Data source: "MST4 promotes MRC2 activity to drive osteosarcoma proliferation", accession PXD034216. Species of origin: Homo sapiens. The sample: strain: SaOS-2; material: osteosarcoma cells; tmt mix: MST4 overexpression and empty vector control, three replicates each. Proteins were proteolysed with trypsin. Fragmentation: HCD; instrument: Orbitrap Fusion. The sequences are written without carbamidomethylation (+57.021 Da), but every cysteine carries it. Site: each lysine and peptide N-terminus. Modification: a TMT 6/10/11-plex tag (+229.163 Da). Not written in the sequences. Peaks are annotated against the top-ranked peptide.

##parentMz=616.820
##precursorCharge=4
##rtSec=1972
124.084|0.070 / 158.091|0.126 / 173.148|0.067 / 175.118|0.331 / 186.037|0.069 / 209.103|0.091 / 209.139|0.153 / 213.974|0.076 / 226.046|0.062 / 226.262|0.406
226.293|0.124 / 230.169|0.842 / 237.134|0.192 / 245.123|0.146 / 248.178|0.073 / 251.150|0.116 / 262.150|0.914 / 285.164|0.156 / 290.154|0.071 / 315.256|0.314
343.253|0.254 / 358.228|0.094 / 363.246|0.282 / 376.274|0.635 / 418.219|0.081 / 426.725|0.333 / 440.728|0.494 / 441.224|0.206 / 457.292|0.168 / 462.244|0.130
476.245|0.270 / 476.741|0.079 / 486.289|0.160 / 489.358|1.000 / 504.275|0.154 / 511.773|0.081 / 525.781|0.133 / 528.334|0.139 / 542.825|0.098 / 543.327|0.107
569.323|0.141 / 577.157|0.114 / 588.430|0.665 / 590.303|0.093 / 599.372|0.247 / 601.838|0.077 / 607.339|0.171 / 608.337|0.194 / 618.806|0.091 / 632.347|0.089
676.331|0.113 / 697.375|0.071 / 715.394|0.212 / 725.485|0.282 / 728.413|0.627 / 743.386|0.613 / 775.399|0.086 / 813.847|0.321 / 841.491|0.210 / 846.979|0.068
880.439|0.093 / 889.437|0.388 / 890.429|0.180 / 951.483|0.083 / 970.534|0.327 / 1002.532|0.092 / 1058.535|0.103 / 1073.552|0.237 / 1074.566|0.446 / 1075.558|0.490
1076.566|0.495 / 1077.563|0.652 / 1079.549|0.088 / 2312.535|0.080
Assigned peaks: 376.274 y_1, 489.358 y_2, 588.430 y_3, 725.485 y_4, 363.246 y_4++, 358.228 b_1, 486.289 b_2, 743.386 b_4, 880.439 b_5, 440.728 b_5++, 951.483 b_6, 476.245 b_6++, 525.781 b_7++, 590.303 b_8++, 618.806 b_9++, 676.331 b_10++, 813.847 b_12++, 715.394 a_4, 230.169 intact tag
First choice: QQT(+27.99)QHAVEGDCDIHVLK
Certainty: 0.40
Neutral mass: 2463.251 Da